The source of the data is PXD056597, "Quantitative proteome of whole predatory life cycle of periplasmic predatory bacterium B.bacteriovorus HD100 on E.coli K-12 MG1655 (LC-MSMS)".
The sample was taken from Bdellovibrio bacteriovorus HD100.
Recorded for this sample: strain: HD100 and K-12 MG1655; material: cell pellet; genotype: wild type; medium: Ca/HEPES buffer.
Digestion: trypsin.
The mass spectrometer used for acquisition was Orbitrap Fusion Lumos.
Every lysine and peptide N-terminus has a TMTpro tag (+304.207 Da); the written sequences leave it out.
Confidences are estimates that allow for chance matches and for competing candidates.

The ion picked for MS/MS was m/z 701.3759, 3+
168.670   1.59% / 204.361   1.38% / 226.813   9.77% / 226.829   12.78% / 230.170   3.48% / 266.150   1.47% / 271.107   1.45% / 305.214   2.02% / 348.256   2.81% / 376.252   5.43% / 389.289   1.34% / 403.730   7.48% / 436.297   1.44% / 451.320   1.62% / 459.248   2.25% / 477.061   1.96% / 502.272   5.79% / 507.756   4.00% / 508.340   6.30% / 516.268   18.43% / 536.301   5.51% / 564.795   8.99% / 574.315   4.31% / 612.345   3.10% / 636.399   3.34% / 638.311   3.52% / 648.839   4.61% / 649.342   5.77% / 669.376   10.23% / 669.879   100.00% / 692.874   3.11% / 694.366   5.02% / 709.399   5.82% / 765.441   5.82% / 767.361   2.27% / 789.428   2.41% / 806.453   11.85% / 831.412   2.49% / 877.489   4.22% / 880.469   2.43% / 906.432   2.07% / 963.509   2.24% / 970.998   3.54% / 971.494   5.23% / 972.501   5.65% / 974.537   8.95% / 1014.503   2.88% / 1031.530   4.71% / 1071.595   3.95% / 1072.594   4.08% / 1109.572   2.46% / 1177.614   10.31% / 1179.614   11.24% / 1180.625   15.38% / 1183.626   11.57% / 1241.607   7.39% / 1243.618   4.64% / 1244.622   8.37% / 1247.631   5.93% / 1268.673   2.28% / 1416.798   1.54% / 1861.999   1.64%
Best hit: RGNGNNNPPAPPPPGSVR (0.90)
Modified residues: only the fixed ones | Explained intensity: 27% | Backbone bonds with an ion: 7 of 17
Ion assignments:
| m/z | ion |
|---|---|
| 612.345 | y6 |
| 709.399 | y7 |
| 806.453 | y8 |
| 403.730 | y8(2+) |
| 877.489 | y9 |
| 974.537 | y10 |
| 1071.595 | y11 |
| 536.301 | y11(2+) |
| 459.248 | b6(2+) |
| 1031.530 | b7 |
| 516.268 | b7(2+) |
| 564.795 | b8(2+) |
| 648.839 | b10(2+) |
| 789.428 | y8-NH3 |
| 1014.503 | b7-NH3 |
| 507.756 | b7-NH3(2+) |
| 266.150 | internal PPA |
| 305.214 | cleaved tag |
| 649.342 | b10(2+) isotope |
| 1072.594 | y11 isotope |
Likely co-fragmented peptide: AM[Oxidation]DEQGK, charge 2, m/z 701.88; its peaks: y1 451.320, y2 508.340, y3 636.399, b3 638.311, y4 765.441, b4 767.361, y5 880.469